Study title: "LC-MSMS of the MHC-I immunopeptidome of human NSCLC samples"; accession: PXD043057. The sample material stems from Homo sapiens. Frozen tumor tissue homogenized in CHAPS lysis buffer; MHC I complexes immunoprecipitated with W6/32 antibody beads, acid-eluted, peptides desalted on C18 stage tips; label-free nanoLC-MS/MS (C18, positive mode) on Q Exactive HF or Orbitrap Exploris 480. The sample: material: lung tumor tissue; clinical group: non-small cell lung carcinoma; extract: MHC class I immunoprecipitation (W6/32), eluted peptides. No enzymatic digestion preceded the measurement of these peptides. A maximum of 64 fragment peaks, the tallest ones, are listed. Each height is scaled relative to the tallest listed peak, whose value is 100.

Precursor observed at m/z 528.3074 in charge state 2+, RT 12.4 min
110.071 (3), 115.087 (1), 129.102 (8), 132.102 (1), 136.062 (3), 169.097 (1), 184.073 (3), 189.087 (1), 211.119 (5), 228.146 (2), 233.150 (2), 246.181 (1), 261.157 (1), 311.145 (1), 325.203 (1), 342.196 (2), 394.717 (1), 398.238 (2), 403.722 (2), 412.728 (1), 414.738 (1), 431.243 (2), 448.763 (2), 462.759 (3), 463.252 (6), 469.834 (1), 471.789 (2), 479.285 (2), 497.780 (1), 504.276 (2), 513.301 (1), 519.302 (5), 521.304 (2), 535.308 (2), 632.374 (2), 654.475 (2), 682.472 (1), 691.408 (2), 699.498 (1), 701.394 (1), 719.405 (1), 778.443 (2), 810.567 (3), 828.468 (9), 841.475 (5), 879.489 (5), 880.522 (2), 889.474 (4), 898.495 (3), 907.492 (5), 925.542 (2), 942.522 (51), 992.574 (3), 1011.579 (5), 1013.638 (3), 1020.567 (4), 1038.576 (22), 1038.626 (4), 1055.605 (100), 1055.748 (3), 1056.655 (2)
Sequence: ARHRKSSTL - almost certain
Modified residues: none
Precursor mass error: +0.6 ppm
Matched intensity: 47%
Cleavages seen: 6 of 8
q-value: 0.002
Species: Homo sapiens
Peak identities:
ion	m/z
y1	132.102
y2	233.150
y5	535.308
y6	691.408
y7	828.468
y7^2	414.738
b2	228.146
b4	521.304
b4^2	261.157
b5^2	325.203
b8^2	462.759
b2-NH3	211.119
b4-NH3	504.276
b5-NH3	632.374
b6-NH3	719.405
b7-NH3^2	403.722
b8-NH3	907.492
precursor-H2O^2	519.302
precursor	1055.605
H immonium	110.071